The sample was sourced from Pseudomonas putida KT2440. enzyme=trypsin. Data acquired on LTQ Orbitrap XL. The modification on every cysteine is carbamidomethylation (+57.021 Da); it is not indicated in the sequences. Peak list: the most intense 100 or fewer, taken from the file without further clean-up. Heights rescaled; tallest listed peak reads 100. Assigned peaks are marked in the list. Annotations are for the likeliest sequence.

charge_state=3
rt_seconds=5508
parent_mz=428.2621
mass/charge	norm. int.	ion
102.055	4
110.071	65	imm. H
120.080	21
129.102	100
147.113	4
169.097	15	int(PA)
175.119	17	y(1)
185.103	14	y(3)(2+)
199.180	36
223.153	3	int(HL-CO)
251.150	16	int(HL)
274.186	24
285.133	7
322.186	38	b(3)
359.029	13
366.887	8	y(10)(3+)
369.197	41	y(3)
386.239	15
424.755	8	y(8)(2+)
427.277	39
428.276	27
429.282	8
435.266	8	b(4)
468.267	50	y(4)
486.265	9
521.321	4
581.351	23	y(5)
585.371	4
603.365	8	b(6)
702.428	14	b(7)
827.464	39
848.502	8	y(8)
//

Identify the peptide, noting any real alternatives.
IAHLPAVIVHGR
Reliability: 99%
Other possibilities: none close